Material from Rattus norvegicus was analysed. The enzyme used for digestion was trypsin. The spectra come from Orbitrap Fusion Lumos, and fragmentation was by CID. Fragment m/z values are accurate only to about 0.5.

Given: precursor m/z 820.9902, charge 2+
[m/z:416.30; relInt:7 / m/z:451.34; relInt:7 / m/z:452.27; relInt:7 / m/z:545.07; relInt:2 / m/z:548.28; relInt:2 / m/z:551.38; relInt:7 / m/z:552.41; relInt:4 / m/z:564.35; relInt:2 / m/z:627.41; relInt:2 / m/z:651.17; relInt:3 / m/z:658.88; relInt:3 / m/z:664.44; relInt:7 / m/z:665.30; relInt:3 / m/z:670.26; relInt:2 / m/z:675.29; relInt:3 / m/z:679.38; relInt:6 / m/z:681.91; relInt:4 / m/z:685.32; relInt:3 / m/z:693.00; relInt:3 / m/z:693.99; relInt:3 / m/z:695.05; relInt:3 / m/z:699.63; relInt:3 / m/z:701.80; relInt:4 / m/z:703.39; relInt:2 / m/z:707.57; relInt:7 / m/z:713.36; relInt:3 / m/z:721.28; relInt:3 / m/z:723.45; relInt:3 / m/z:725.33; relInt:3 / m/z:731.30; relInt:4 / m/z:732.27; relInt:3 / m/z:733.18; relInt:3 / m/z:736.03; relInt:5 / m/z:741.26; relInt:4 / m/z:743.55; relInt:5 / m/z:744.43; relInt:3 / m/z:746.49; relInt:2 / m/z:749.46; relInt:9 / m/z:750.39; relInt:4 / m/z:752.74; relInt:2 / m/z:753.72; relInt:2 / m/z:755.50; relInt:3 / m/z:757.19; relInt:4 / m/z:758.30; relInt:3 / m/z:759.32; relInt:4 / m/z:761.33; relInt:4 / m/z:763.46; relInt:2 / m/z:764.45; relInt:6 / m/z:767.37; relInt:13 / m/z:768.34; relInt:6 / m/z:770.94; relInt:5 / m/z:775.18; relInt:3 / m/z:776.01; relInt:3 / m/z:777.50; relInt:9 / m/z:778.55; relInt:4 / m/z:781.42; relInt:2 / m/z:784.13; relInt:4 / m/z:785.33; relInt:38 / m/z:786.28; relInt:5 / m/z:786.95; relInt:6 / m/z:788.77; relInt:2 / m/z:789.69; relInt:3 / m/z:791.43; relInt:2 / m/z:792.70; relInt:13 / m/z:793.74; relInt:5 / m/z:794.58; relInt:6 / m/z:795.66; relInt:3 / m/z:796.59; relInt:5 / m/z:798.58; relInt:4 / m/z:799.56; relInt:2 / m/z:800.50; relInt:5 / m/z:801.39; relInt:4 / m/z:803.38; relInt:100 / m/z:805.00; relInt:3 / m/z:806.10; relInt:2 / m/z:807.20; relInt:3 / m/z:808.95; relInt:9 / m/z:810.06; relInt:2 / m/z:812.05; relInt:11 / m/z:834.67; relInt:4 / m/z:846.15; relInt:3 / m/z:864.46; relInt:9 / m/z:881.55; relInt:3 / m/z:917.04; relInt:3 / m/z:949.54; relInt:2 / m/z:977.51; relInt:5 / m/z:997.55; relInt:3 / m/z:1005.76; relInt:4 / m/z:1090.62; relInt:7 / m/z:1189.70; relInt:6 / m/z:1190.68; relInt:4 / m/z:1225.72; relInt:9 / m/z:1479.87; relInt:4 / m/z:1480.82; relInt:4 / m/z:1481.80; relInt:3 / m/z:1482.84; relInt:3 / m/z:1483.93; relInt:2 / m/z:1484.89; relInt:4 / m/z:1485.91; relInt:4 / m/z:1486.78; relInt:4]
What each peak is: p-H2O^2 = 812.05, b8 = 1225.72, a4 = 749.46, b4 = 777.50, y7 = 864.46, b1 = 452.27, b3 = 664.44, y3 = 416.30, y9 = 1090.62, b2 = 551.38, y10 = 1189.70, y8 = 977.51, b4 13C = 778.55, y10 13C = 1190.68, b6 = 997.55, b3 13C = 665.30
Possible peptides:
  [+304.2071]-FVLLGYLDQLR | 90%
Modified residues: a TMTpro tag on the N-terminus
Share of listed intensity explained: 19%
Bonds covered: 6 of 10
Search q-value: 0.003
Protein match: DnaJ homolog subfamily C member 16 (Dnajc16, Q5FVM7)
Protein's organism: Rattus norvegicus
Precursor neutral mass: 1639.966 Da